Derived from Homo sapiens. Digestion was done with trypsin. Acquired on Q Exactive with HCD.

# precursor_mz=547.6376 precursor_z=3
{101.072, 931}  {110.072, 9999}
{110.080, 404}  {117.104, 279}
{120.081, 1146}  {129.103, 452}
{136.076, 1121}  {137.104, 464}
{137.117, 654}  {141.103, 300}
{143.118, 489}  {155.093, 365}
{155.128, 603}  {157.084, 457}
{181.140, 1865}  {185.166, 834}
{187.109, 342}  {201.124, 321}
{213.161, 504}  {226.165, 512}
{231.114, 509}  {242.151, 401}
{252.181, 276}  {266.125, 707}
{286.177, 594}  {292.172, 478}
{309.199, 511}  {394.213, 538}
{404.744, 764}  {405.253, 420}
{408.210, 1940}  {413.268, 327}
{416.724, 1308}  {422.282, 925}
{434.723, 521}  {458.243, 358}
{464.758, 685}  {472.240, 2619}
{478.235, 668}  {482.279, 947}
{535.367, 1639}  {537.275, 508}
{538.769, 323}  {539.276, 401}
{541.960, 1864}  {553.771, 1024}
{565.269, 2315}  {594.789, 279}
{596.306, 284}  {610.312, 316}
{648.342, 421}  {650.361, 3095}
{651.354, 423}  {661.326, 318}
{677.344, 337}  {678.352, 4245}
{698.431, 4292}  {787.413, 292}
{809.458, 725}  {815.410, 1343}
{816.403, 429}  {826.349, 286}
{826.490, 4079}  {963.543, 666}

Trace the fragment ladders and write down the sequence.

Given a precursor m/z of 547.6376 and a charge of 3+, the neutral mass equals 1639.891 Da.

y ladder (C-terminus first), start = water + proton (19.018):
y1 181.140: +162.122 = R(+6.02)
y2 309.199: +128.059 = Q
y3 422.282: +113.083 = L/I
y4 535.367: +113.085 = L/I
y5 698.431: +163.064 = Y
y6 826.490: +128.059 = Q
y7 963.543: +137.053 = H
Step from the final y ion to the whole peptide (MH+): 677.36 = an unread stretch

Reading the b ions from the N-terminus, with a proton (1.007) as the start:
b? 478.235: +477.228 = an unread stretch
b? 565.269: +87.034 = S
b? 678.352: +113.083 = L/I
b? 815.410: +137.058 = H

These singly charged ions give only part of the sequence: (477.228 Da)SLHQYLLQR(+6). Leu and Ile weigh the same, so both are written L.

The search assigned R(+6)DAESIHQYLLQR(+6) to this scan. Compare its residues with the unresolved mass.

R(+6)DAE accounts for the 477.228 gap (calc. 477.228).
Calculated mass 1639.883 Da; observed 1639.891 Da.

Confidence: 99%
Fragment annotation: 101.072 is Imm-Q, 110.072 is Imm-H, 136.076 is Imm-Y, 181.140 is y1, 201.124 is int. SI, 242.151 is int. LQ, 266.125 is int. HQ, 292.172 is y2-NH3, 309.199 is y2, 405.253 is y3-NH3, 408.210 is b7^2+, 422.282 is y3, 472.240 is b8^2+, 478.235 is b4, 482.279 is y7^2+, 535.367 is y4, 537.275 is a5, 541.960 is parent-NH3^3+, 553.771 is b9^2+, 565.269 is b5, 610.312 is b10^2+, 650.361 is a6, 661.326 is b6-NH3, 678.352 is b6, 698.431 is y5, 787.413 is a7, 809.458 is y6-NH3, 815.410 is b7, 826.490 is y6, 963.543 is y7